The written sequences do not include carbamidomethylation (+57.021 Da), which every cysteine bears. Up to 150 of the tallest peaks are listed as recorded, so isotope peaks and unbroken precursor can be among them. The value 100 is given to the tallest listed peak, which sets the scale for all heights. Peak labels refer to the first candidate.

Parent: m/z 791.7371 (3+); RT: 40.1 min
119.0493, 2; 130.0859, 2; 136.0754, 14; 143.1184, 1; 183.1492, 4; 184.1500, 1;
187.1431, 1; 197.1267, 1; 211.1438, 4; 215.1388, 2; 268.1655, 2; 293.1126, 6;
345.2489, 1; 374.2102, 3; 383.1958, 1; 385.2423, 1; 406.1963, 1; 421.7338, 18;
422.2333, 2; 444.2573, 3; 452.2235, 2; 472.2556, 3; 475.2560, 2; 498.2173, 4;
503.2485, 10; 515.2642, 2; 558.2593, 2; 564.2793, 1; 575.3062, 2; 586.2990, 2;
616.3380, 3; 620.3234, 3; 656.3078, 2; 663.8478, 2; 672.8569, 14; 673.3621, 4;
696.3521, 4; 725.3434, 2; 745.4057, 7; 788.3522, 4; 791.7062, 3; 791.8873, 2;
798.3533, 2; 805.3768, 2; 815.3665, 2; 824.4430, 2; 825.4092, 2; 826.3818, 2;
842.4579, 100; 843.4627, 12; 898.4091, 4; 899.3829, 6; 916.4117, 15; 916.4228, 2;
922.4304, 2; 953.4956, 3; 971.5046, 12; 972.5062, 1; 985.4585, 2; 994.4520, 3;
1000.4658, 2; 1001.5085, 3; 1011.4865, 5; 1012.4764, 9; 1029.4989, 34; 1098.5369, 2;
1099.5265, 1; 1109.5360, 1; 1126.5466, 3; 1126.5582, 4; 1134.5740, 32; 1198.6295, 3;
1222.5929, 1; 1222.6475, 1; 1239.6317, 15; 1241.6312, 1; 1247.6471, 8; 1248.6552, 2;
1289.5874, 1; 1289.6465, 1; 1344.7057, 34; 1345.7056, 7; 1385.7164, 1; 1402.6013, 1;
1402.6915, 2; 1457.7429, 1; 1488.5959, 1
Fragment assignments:
ion	m/z
y_1-17	130.0859
imm Y	136.0754
int LP-28	183.1492
a_2	187.1431
b_2-18	197.1267
int LP	211.1438
b_2	215.1388
b_3-18	268.1655
int YE	293.1126
y_3	345.2489
int PIY	374.2102
int IYE	406.1963
y_8^2+	421.7338
y_8^2+ M+1	422.2333
a_4	444.2573
b_4	472.2556
int PGLDD	498.2173
int PIYE	503.2485
y_5	575.3062
b_5	586.2990
b_6-17	656.3078
y_12-18^2+	663.8478
y_12^2+	672.8569
y_12^2+ M+1	673.3621
y_7	745.4057
b_7	788.3522
y_8-18	824.4430
y_8	842.4579
y_8 M+1	843.4627
b_8-18	898.4091
b_8-17	899.3829
b_8	916.4117
y_9-18	953.4956
y_9	971.5046
y_9 M+1	972.5062
a_9	1001.5085
b_9-18	1011.4865
b_9-17	1012.4764
b_9	1029.4989
b_10-17	1109.5360
b_10	1126.5582
y_10	1134.5740
b_11-17	1222.5929
b_11	1239.6317
y_11	1247.6471
y_11 M+1	1248.6552
y_12	1344.7057
y_12 M+1	1345.7056
b_12	1402.6915
Rank 1: ITAWNSDQLPIYEPGLDDVVK
P(correct): 99%
Elemental formula: C108H165N25O35; Theoretical neutral mass: 2372.1900 Da; Matched intensity: 87%; Bonds covered: 13 of 20

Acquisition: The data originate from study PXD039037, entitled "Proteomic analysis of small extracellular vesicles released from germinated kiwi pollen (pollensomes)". The sample material stems from Actinidia chinensis. Sample conditions: material: extracellular vesicles from pollen; treatment: germinated pollen; medium: germination medium (10% sucrose, boric acid, calcium nitrate). Cleavage enzyme: trypsin. Run on TripleTOF 6600.